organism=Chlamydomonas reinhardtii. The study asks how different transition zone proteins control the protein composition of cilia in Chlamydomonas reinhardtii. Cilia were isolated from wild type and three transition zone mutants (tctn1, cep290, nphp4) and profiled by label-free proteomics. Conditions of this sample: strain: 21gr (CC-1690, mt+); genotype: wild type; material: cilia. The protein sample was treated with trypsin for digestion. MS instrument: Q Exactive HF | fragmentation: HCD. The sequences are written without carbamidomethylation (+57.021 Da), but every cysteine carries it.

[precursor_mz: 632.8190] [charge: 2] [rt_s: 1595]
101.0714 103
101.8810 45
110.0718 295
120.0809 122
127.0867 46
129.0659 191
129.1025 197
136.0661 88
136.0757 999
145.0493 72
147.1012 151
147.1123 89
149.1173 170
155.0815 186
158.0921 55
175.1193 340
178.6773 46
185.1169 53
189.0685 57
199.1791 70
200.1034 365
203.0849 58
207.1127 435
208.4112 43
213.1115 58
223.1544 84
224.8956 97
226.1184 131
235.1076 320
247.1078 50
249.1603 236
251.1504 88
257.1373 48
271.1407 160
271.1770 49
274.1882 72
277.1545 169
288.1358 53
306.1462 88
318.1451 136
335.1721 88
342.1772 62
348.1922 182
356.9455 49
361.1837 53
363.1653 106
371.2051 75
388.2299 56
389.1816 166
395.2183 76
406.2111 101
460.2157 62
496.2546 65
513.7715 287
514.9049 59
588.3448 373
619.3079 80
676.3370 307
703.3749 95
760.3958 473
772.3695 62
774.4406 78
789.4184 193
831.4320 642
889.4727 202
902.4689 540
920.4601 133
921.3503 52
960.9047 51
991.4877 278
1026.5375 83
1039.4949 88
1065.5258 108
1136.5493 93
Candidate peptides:
  GAAYAAGDTVNVR	0.99
Mods: none; Formula: C53H85N17O19; Theoretical neutral mass: 1263.6208 Da; Mass error: +2.1 ppm; Share of listed intensity explained: 48%; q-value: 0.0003; Observed mass: 1263.623 Da; Stretches of unproven order: G1-A2, T9-V10
Explained peaks:
mz,ion
101.0714,a2
129.0659,b2
136.0757,immonium Y
158.0921,y1-NH3
175.1193,y1
200.1034,b3
207.1127,internal AY-CO
235.1076,internal AY
274.1882,y2
306.1462,internal AAY
335.1721,a4
363.1653,b4
371.2051,y3-NH3
388.2299,y3
588.3448,y5
703.3749,y6
760.3958,y7
831.4320,y8
902.4689,y9
1065.5258,y10